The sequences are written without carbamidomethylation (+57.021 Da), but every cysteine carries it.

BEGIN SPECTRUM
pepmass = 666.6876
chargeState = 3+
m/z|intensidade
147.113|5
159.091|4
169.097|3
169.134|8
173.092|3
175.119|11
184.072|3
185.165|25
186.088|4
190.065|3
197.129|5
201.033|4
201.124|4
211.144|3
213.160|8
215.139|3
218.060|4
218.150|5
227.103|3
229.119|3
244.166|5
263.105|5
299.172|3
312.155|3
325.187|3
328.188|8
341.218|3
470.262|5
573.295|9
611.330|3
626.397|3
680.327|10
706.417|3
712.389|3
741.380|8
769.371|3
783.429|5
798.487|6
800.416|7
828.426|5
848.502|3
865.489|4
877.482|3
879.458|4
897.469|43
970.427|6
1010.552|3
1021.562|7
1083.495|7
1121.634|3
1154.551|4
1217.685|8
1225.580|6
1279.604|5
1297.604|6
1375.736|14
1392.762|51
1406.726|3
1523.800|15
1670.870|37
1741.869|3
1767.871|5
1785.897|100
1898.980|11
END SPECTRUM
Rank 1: VIDFMPPREDATPQLIR
How sure: near certain
Mods: none
Calculated mass: 1997.0404 Da
Share of listed intensity explained: 54%
Protein match: Trehalase (SRIMR7_32315, A0ABY3Z963)
Location: 114-130
Taxon: Streptomyces rimosus
Measured neutral mass: 1997.041 Da
Order not shown by the fragments: P6-D10, A11-T12, P13-I16
Peak labels:
y1 175.119
y5 626.397
y7 798.487
y12 1392.762
y13 1523.800
y14 1670.870
y15 1785.897
y16 1898.980
b2 213.160
b3 328.188
y12-NH3 1375.736
a2 185.165
internal-AT 173.092
internal-ID-CO 201.124
internal-ID 229.119
internal-DF 263.105

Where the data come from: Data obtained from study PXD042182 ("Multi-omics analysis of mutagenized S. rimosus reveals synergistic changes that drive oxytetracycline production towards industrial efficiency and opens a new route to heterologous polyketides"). The material is from Streptomyces rimosus subsp. rimosus. Sample conditions: material: cells. Proteolytic enzyme: trypsin. Acquired on Q Exactive HF. The peak lists were processed by MaxQuant, which moves fragments of known charge to their 1+ m/z.